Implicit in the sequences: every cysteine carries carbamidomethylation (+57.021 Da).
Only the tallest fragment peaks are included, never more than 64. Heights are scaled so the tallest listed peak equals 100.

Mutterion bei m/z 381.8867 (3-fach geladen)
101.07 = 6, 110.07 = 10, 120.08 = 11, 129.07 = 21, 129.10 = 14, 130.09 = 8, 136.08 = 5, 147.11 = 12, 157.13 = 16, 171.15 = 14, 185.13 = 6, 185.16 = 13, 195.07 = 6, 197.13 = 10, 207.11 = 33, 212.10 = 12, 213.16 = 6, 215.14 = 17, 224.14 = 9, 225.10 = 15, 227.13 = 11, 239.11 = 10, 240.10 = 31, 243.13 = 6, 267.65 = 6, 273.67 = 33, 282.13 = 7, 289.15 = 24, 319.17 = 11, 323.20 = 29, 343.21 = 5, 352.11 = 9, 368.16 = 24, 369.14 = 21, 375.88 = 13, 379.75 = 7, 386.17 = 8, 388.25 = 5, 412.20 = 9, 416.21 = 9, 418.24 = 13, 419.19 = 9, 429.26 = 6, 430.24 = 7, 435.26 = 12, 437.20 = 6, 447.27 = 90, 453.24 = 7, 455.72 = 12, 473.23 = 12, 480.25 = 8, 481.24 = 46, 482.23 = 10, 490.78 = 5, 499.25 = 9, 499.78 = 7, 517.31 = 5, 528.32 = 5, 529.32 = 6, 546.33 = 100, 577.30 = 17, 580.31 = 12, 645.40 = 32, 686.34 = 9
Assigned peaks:
147.11  y1
447.27  y4
224.14  y4++
546.33  y5
273.67  y5++
645.40  y6
323.20  y6++
379.75  y7++
386.17  b3
499.25  b4
129.10  y1-H2O
130.09  y1-NH3
343.21  y3-NH3
429.26  y4-H2O
430.24  y4-NH3
528.32  y5-H2O
435.26  y8-H2O++
499.78  y9-NH3++
239.11  b2-H2O
240.10  b2-NH3
368.16  b3-H2O
369.14  b3-NH3
481.24  b4-H2O
580.31  b5-H2O
101.07  a1
375.88  precursor-H2O+++
185.16  internal IV-CO
213.16  internal IV
215.14  internal EI-CO
243.13  internal EI
Ranked matches:
1. QQEIVVSRGK | firm, 99%
Modified residues: none
Chemical formula: C48H86N16O16
Error: -2.2 ppm
Explained intensity: 62%
Backbone bonds with an ion: 5 of 9
Protein match: Splicing factor 3B subunit 3 (SF3B3, Q15393)
Protein's organism: Homo sapiens
Precursor neutral mass: 1142.638 Da
Order not shown by the fragments: Q1-E3, S7-G9

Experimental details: Species of origin: Homo sapiens. Recorded for this sample: material: colorectal tissue, microdissected cells (FFPE); clinical group: normal mucosa. Peptides were generated by digestion with trypsin. Fragmentation: HCD.